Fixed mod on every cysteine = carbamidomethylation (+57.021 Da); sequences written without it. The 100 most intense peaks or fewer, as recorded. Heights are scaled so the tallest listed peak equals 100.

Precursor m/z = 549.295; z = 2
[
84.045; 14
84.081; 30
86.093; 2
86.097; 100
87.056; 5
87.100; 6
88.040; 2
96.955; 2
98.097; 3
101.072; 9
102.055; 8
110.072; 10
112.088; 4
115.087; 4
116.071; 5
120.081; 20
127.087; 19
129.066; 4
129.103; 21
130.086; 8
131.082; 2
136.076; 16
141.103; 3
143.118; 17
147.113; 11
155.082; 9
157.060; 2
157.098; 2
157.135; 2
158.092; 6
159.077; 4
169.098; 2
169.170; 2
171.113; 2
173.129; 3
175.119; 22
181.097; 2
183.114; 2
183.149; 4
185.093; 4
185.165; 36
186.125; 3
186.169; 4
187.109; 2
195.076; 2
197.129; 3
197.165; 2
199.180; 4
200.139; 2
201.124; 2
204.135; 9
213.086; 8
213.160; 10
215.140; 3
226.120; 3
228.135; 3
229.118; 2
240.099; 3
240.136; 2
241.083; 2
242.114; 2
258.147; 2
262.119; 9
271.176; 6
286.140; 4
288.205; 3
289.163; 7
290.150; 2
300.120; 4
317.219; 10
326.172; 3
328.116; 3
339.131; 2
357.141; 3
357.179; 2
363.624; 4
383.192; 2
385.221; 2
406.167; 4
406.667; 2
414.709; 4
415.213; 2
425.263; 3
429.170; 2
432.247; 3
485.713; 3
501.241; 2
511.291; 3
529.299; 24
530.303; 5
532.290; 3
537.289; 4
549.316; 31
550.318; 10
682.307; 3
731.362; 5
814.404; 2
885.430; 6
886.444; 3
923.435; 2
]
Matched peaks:
y(1)+ 147.113
y(2)+ 204.135
y(3)+ 317.219
y(4)+ 432.247
y(5)+ 529.299
y(7)+ 731.362
y(8)++ 414.709
y(9)+ 885.430
b(2)+ 213.160
y(1)-H2O+ 129.103
y(1)-NH3+ 130.086
y(2)-H2O+ 186.125
y(2)-NH3+ 187.109
y(5)-H2O+ 511.291
y(7)-H2O++ 357.179
a(2)+ 185.165
internal GPS 242.114
internal DLG 286.140
internal PSD 300.120
internal PDL 326.172
internal DPD 328.116
internal GPSD 357.141
internal PDLG 383.192
imm. K-NH3 84.081
imm. L/I 86.097
imm. D 88.040
imm. L/I isotope 87.100
a(2)+ isotope 186.169
y(8)++ isotope 415.213
y(5)+ isotope 530.303
Interpretation: VLGPSDPDLGK
Estimated confidence: 0.99
Alternatives: none close
Molecular formula: C48H80N12O17; Cleavages seen: 8 of 10; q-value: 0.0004; Precursor neutral mass: 1096.575 Da

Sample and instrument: Cleaved with trypsin. These are HCD spectra.